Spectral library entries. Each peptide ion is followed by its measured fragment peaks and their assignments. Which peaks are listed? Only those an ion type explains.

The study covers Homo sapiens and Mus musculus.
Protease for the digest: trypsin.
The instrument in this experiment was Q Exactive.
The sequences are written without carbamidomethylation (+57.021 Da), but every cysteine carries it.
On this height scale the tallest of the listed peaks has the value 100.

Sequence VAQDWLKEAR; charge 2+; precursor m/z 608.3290
MZ=84.045|INT=22 imm E-H2O
MZ=84.081|INT=20 imm K-NH3
MZ=86.097|INT=23 imm L/I
MZ=101.071|INT=54 imm Q
MZ=102.055|INT=4 imm E
MZ=143.118|INT=51 a_2
MZ=159.092|INT=8 imm W
MZ=171.113|INT=41 b_2
MZ=175.119|INT=23 y_1
MZ=200.103|INT=15 internal-AQ
MZ=244.092|INT=26 internal-QD
MZ=246.156|INT=61 y_2
MZ=299.171|INT=10 b_3
MZ=302.112|INT=5 internal-DW
MZ=315.129|INT=16 internal-AQD
MZ=375.198|INT=26 y_3
MZ=401.732|INT=17 y_6^2
MZ=414.197|INT=18 b_4
MZ=459.244|INT=16 y_7^2
MZ=503.294|INT=46 y_4
MZ=514.269|INT=37 y_8-H2O^2
MZ=514.763|INT=67 y_8-NH3^2
MZ=523.273|INT=36 y_8^2
MZ=558.793|INT=100 y_9^2
MZ=616.377|INT=53 y_5
MZ=802.456|INT=57 y_6
MZ=900.462|INT=5 y_7-NH3
MZ=917.483|INT=77 y_7
MZ=970.498|INT=7 b_8
MZ=1028.514|INT=13 y_8-NH3
MZ=1045.544|INT=36 y_8
MZ=1116.577|INT=11 y_9
Est. probability: 99%

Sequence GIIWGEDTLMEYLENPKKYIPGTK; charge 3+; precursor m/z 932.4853
MZ=244.109|INT=4 internal-WG
MZ=248.160|INT=3 y_2
MZ=256.128|INT=4 internal-PGT
MZ=272.176|INT=12 internal-IW-CO
MZ=284.196|INT=30 b_3
MZ=300.170|INT=12 internal-IW
MZ=357.189|INT=4 internal-IWG
MZ=373.150|INT=3 internal-WGE
MZ=384.224|INT=8 y_4-H2O
MZ=402.234|INT=100 y_4
MZ=442.280|INT=3 a_4
MZ=470.277|INT=13 b_4
MZ=515.321|INT=8 y_5
MZ=527.298|INT=3 b_5
MZ=630.397|INT=3 internal-PKKYI
MZ=678.380|INT=4 y_6
MZ=775.933|INT=6 y_13^2
MZ=806.477|INT=5 y_7
MZ=838.082|INT=3 y_21^3
MZ=840.450|INT=10 y_14^2
MZ=905.974|INT=17 y_15^2
MZ=962.521|INT=11 y_16^2
MZ=1013.036|INT=12 y_17^2
MZ=1031.626|INT=13 y_9
MZ=1070.553|INT=15 y_18^2
MZ=1135.070|INT=9 y_19^2
MZ=1145.667|INT=11 y_10
MZ=1154.581|INT=9 y_20-H2O^2
MZ=1163.585|INT=63 y_20^2
MZ=1247.612|INT=3 y_21-H2O^2
MZ=1248.101|INT=6 y_21-NH3^2
MZ=1256.633|INT=39 y_21^2
MZ=1274.709|INT=8 y_11
MZ=1387.794|INT=8 y_12
MZ=1550.867|INT=9 y_13
MZ=1810.942|INT=7 y_15
Est. probability: 99%

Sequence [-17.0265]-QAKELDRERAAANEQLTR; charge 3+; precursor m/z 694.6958
MZ=158.092|INT=7 y_1-NH3
MZ=175.119|INT=35 y_1
MZ=215.139|INT=8 internal-LT
MZ=422.202|INT=5 b_4-H2O
MZ=440.213|INT=7 b_4
MZ=517.308|INT=10 y_4
MZ=555.286|INT=7 b_9^2
MZ=565.306|INT=12 y_10^2
MZ=582.289|INT=5 b_10-NH3^2
MZ=591.304|INT=7 y_15^3
MZ=620.825|INT=5 y_11-H2O^2
MZ=668.323|INT=11 b_6
MZ=688.690|INT=36 prec-H2O^3
MZ=689.020|INT=100 prec-NH3^3
MZ=707.880|INT=26 y_12^2
MZ=756.876|INT=5 y_13-NH3^2
MZ=783.388|INT=14 b_14^2
MZ=813.414|INT=8 y_7-H2O
MZ=831.440|INT=6 y_7
MZ=847.418|INT=16 b_15^2
MZ=877.944|INT=11 y_15-NH3^2
MZ=902.478|INT=6 y_8
MZ=903.961|INT=6 b_16^2
MZ=904.454|INT=9 b_16^2 isotope
MZ=945.480|INT=12 b_17-H2O^2
MZ=954.474|INT=8 b_17^2
MZ=973.500|INT=5 y_9
Est. probability: 99%

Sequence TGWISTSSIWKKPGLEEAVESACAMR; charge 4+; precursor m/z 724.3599
MZ=201.123|INT=14 internal-IS
MZ=244.108|INT=18 internal-GW
MZ=272.175|INT=28 internal-WI-CO
MZ=300.169|INT=8 internal-WI
MZ=306.159|INT=8 y_2
MZ=315.181|INT=9 internal-WK
MZ=345.155|INT=69 b_3
MZ=377.196|INT=15 y_3
MZ=537.226|INT=40 y_4
MZ=545.273|INT=7 b_5
MZ=608.262|INT=36 y_5
MZ=695.295|INT=83 y_6
MZ=760.342|INT=11 y_14^2
MZ=806.320|INT=10 y_7-H2O
MZ=813.066|INT=36 y_22^3
MZ=824.333|INT=100 y_7
MZ=850.761|INT=30 y_23^3
MZ=888.429|INT=9 y_16^2
MZ=912.792|INT=10 y_24^3
MZ=923.406|INT=34 y_8
MZ=931.796|INT=7 y_25^3
MZ=981.482|INT=21 y_17^2
MZ=986.507|INT=7 b_18^2
MZ=994.437|INT=21 y_9
MZ=1081.555|INT=8 y_19^2
MZ=1123.486|INT=10 y_10
MZ=1125.050|INT=7 y_20^2
MZ=1219.089|INT=7 y_22^2
MZ=1219.597|INT=15 y_22^2 isotope
MZ=1519.689|INT=24 y_14
Est. probability: 99%